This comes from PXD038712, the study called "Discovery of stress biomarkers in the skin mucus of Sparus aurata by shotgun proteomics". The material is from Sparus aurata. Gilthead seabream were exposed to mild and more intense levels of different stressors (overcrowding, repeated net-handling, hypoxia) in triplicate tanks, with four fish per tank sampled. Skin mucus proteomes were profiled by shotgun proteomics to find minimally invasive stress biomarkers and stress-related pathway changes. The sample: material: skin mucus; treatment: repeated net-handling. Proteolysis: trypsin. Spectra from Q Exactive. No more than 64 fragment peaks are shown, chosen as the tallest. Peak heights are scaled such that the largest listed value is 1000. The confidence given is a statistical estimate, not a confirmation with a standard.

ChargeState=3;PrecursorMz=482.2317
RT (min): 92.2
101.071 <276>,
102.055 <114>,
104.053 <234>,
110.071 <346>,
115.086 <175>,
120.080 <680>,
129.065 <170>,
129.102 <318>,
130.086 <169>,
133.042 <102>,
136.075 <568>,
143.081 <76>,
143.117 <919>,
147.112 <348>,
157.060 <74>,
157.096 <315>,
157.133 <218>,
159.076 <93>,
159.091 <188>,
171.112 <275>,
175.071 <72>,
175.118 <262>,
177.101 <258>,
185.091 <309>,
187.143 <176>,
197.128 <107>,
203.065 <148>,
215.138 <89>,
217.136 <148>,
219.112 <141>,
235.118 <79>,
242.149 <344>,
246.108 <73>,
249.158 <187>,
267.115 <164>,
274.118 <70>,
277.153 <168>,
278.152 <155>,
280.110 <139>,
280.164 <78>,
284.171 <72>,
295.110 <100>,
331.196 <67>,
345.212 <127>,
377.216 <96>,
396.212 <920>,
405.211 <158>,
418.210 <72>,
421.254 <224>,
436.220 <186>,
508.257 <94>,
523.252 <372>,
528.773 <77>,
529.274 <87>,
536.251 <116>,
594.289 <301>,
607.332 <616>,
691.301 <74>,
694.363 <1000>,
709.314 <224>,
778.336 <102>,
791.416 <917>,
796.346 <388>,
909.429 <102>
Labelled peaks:
y(1) +K: 147.11
y(2) +M: 278.15
y(4) +GT: 436.22
y(5) +S: 523.25
y(6) +A: 594.29
y(7) +D: 709.31
y(8) +S: 796.35
y(9) +I: 909.43
b(2) +GA: 129.07
b(3) +L: 242.15
b(4) +Y: 405.21
b(5) +M: 536.25
y(1)-H2O: 129.10
y(1)-NH3: 130.09
y(4)-H2O: 418.21
y(7)-H2O: 691.30
y(8)-H2O: 778.34
a(2): 101.07
a(4): 377.22
a(5): 508.26
internal SGT: 246.11
Imm-M: 104.05
Imm-Y: 136.08
Sequence: GALYMISDASGTMK
Confidence in the match: very strong, 99%
Also possible: none
Precursor error: -0.4 ppm | Bonds covered: 11 of 13 | Source protein: Scinderin like b (scinlb, A0A671XT38) | Species: Sparus aurata | Neutral mass: 1443.673 Da | Stretches of unproven order: G1-A2, G11-T12